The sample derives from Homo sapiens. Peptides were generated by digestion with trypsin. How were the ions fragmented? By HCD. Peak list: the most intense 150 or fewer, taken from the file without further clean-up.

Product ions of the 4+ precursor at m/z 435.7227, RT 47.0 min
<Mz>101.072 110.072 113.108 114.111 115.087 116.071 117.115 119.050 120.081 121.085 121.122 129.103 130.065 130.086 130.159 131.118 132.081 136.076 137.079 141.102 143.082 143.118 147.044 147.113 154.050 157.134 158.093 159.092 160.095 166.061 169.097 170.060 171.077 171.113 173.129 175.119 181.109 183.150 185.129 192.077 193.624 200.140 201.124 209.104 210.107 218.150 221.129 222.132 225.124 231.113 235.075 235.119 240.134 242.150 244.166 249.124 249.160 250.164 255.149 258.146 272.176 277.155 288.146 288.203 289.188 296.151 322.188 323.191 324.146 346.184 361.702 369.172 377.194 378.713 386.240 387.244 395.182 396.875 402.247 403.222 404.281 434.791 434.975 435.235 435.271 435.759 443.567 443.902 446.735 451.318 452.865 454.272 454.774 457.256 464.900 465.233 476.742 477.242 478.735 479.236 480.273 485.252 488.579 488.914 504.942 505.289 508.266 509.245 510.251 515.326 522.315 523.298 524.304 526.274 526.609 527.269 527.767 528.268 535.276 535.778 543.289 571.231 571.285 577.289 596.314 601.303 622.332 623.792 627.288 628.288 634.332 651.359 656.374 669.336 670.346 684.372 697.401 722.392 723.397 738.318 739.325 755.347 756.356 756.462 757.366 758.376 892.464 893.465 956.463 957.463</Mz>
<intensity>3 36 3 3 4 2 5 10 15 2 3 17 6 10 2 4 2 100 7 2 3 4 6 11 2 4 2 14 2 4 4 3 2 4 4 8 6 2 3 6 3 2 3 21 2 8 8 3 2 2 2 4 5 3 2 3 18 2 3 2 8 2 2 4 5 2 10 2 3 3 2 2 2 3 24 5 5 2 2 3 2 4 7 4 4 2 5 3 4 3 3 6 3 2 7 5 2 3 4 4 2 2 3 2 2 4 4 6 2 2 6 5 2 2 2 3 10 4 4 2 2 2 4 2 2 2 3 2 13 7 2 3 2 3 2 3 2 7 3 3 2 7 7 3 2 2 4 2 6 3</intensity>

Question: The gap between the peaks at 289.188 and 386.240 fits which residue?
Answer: Difference 97.052, in line with proline (P) (residue mass 97.053).

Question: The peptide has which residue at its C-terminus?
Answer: Lysine (K)

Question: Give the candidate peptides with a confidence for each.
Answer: {"YLAHWLSM(ox)AQHPAAK": "confident, 99%"}

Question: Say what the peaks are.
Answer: [(101.07, "imm(Q)"), (110.07, "imm(H)"), (115.09, "internal AA-CO"), (129.10, "y1-H2O"), (130.09, "y1-NH3"), (136.08, "imm(Y)"), (137.08, "imm(Y)+i"), (141.10, "internal PA-CO"), (143.08, "internal AA"), (147.11, "y1"), (157.13, "internal LA-CO"), (159.09, "imm(W)"), (160.10, "imm(W)+i"), (169.10, "internal PA"), (181.11, "internal AH-CO"), (185.13, "internal LA"), (193.62, "y4(2+)"), (200.14, "y2-H2O"), (201.12, "y2-NH3"), (209.10, "internal AH"), (210.11, "internal AH+i"), (218.15, "y2"), (235.08, "internal SM(ox)"), (235.12, "internal HP"), (240.13, "internal PAA"), (249.16, "a2"), (250.16, "a2+i"), (277.16, "b2"), (289.19, "y3"), (296.15, "internal HW-CO"), (322.19, "internal LAH"), (323.19, "internal LAH+i"), (324.15, "internal HW"), (361.70, "y7(2+)"), (377.19, "internal HPAA"), (386.24, "y4"), (387.24, "y4+i"), (395.18, "internal AHW"), (446.74, "y9-CH4SO(2+)"), (457.26, "a4"), (464.90, "y12(3+)"), (465.23, "y12(3+)+i"), (478.74, "y9(2+)"), (479.24, "y9(2+)+i"), (485.25, "b4"), (488.58, "y13(3+)"), (488.91, "y13(3+)+i"), (508.27, "internal LAHW"), (523.30, "y5"), (524.30, "y5+i"), (526.27, "y14(3+)"), (526.61, "y14(3+)+i"), (535.28, "y10(2+)"), (535.78, "y10(2+)+i"), (634.33, "y6-NH3"), (651.36, "y6"), (722.39, "y7"), (723.40, "y7+i"), (892.46, "y9-CH4SO"), (893.47, "y9-CH4SO+i"), (956.46, "y9"), (957.46, "y9+i")]

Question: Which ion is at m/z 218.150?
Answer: m/z: 218.150 | Ion: y2 | Description: the last 2 residues (AK), charge 1+

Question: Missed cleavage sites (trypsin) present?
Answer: Zero.

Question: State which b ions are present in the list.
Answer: b2 and b4.